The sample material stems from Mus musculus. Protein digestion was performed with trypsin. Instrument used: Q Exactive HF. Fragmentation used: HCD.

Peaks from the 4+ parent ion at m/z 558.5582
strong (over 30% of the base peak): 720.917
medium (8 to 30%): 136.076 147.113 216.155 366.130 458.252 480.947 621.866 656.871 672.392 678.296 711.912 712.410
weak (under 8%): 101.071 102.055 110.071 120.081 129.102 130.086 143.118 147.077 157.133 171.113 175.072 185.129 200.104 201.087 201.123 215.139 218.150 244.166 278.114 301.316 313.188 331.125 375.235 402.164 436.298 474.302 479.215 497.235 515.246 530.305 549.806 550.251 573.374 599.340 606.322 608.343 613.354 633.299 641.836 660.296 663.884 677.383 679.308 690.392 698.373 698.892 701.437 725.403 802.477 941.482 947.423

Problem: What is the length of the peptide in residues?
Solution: The peptide has 19 residues.

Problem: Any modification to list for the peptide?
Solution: No, nothing to report.

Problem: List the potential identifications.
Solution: IAQSDYIPTQQDVLRTRVK (confidence 99%)

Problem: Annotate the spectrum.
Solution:
ion	m/z
y1	147.113
y7²⁺	436.298
y10²⁺	621.866
y11²⁺	672.392
y12²⁺	720.917
y12³⁺	480.947
b2	185.129
b3	313.188
b5	515.246
y1-H2O	129.102
y1-NH3	130.086
y10-NH3²⁺	613.354
y11-NH3²⁺	663.884
y12-H2O²⁺	711.912
y12-NH3²⁺	712.410
b5-H2O	497.235
b6-H2O	660.296
a2	157.133
internal-AQ	200.104
internal-QSD	331.125
internal-SDY	366.130
internal-AQSD	402.164
internal-SDYI	479.215
imm(Q)	101.071
imm(Y)	136.076

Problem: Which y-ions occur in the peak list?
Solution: y1, y7, y10, y11 and y12.

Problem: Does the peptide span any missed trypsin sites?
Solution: n = 2; after R15 and R17.

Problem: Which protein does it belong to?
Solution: Guanine nucleotide-binding protein G(i) subunit alpha-2 (Gnai2, P08752), residues 163 to 181.

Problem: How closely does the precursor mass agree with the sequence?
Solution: A theoretical m/z of 558.5590 puts the error at -1.5 ppm.